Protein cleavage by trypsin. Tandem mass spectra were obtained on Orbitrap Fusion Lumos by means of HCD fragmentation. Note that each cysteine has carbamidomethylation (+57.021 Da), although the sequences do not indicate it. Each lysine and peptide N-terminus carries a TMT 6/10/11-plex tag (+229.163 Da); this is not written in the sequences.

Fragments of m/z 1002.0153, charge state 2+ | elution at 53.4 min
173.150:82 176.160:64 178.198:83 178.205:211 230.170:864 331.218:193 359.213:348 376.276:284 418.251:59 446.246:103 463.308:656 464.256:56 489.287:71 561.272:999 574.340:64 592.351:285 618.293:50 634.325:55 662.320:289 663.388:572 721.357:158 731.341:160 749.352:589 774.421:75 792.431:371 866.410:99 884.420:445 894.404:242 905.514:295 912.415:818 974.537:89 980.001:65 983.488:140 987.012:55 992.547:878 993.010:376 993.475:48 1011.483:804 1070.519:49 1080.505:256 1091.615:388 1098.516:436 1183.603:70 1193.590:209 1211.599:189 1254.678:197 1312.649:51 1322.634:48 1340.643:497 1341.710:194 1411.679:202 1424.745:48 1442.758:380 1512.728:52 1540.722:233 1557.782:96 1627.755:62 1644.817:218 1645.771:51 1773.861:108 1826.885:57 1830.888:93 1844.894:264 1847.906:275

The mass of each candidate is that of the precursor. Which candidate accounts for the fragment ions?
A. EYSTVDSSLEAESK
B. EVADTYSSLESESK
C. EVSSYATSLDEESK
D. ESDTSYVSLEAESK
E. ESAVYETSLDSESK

Result: D, ESDTSYVSLEAESK.

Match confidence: 0.99
Fragment assignments: 376.276 -> y1, 463.308 -> y2, 592.351 -> y3, 663.388 -> y4, 792.431 -> y5, 905.514 -> y6, 992.547 -> y7, 1091.615 -> y8, 1254.678 -> y9, 1341.710 -> y10, 1442.758 -> y11, 1557.782 -> y12, 1644.817 -> y13, 359.213 -> b1, 446.246 -> b2, 561.272 -> b3, 662.320 -> b4, 749.352 -> b5, 912.415 -> b6, 1011.483 -> b7, 1098.516 -> b8, 1211.599 -> b9, 1340.643 -> b10, 1411.679 -> b11, 1540.722 -> b12, 1627.755 -> b13, 574.340 -> y3-H2O, 774.421 -> y5-H2O, 974.537 -> y7-H2O, 1424.745 -> y11-H2O, 731.341 -> b5-H2O, 894.404 -> b6-H2O, 993.475 -> b7-H2O, 1080.505 -> b8-H2O, 1193.590 -> b9-H2O, 1322.634 -> b10-H2O, 331.218 -> a1, 418.251 -> a2, 634.325 -> a4, 721.357 -> a5, 884.420 -> a6, 983.488 -> a7, 1070.519 -> a8, 1183.603 -> a9, 1312.649 -> a10, 1512.728 -> a12, 993.010 -> precursor-H2O(2+), 230.170 -> cleaved tag